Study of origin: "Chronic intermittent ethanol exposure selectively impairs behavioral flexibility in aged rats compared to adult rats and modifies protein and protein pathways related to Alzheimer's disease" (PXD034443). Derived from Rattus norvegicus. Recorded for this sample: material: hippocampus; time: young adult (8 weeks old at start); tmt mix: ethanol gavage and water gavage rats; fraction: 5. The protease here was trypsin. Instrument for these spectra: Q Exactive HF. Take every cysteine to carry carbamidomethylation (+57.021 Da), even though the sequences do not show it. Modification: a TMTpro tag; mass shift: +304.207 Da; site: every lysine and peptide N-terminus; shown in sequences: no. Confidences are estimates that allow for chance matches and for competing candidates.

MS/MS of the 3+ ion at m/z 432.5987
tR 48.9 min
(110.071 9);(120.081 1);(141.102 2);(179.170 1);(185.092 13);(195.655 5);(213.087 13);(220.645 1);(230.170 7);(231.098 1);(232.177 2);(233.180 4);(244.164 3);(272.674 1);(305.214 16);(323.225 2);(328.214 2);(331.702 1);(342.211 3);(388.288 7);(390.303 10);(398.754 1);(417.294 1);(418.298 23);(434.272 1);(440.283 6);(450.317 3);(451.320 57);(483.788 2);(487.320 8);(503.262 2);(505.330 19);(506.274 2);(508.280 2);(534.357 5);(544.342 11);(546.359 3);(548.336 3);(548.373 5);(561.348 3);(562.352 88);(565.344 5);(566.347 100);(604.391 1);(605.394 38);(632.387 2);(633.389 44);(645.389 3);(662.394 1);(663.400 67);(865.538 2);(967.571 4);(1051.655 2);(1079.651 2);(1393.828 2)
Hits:
1) ISGAPDK	very high
Modifications: only the fixed ones
Chemical formula: C45[13C]14H100N10[15N]4O17
Monoisotopic mass: 1294.7742 Da
Precursor error: +0.1 ppm
Bonds covered: 6 of 6
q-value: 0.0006
Measured neutral mass: 1294.774 Da
Residues whose order the peaks leave open: none
Labelled peaks: int PD-CO (185.092), int PD (213.087), intact tag (305.214), a1 (390.303), b1 (418.298), y1 (451.320), b2-H2O (487.320), b2 (505.330), a3 (534.357), b3-H2O (544.342), y2-H2O (548.336), b3 (562.352), y2 (566.347), a4 (605.394), b4 (633.389), y3-H2O (645.389), y3 (663.400)